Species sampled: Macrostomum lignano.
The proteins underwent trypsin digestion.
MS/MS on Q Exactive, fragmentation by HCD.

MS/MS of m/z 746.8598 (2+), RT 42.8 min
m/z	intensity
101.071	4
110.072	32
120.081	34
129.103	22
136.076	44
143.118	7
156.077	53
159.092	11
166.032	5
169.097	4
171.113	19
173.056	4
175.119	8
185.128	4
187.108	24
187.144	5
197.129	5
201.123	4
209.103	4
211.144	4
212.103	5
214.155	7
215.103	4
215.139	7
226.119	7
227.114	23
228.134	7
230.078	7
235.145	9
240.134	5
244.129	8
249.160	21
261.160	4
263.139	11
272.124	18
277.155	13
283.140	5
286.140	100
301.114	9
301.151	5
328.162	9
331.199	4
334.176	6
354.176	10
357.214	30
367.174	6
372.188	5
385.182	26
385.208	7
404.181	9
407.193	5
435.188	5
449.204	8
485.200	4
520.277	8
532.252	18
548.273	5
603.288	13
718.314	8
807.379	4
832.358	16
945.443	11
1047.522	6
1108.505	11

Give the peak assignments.
286.140: b3 | 156.077: y1 | 136.076: Imm-Y | 120.081: Imm-F | 110.072: Imm-H | 357.214: a4 | 385.182: y4 | 187.108: internal-DV-CO | 227.114: y2 | 249.160: internal-YI-CO | 171.113: b2 | 532.252: y5 | 272.124: internal-GDV | 832.358: y8 | 603.288: y6 | 277.155: internal-YI | 945.443: y9 | 1108.505: y10 | 263.139: internal-VY | 301.114: internal-NDA | 328.162: y3 | 235.145: internal-VY-CO | 718.314: y7 | 520.277: a5 | 143.118: a2 | 230.078: internal-ND | 228.134: internal-IN | 385.208: b4 | 367.174: y4-H2O | 435.188: internal-GDVY | 548.273: b5 | 173.056: internal-GD | 209.103: y2-H2O | 215.103: internal-DV

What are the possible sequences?
LGDVYINDAFGTAH
ID confidence: almost certain

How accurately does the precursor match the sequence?
Error in ppm: +3.8 (calculated m/z 746.8570).

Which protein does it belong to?
Phosphoglycerate kinase (BOX15_Mlig006091g1, A0A267EWT1), residues 155 to 168; number of other genes with the same peptide: 3.

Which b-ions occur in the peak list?
b2, b3, b4 and b5.